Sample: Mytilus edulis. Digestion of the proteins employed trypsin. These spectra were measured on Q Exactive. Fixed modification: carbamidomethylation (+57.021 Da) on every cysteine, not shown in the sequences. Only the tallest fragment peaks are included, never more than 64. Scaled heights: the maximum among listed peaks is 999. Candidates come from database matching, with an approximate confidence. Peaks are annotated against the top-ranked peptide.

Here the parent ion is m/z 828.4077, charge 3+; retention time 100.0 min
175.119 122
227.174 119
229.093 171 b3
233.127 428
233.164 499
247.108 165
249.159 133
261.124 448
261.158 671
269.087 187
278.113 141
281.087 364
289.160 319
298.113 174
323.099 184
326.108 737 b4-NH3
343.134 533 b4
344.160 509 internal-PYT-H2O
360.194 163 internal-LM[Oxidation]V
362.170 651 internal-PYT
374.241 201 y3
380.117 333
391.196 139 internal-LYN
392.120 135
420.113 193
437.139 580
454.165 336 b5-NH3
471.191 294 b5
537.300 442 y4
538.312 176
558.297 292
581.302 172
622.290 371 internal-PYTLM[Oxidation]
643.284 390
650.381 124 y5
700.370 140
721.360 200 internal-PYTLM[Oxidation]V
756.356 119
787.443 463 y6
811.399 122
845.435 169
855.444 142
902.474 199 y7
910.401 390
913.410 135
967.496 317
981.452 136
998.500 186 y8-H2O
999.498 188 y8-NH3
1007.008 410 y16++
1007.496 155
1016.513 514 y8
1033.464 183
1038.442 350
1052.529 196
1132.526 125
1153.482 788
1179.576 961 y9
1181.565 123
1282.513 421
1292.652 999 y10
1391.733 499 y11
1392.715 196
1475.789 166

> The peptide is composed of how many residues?
Number of residues: 21.

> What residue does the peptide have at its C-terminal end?
Lysine, written K.

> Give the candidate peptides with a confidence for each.
GGNNQPYTLM[Oxidation]VLYNDHIYNLK
Assignment confidence: secure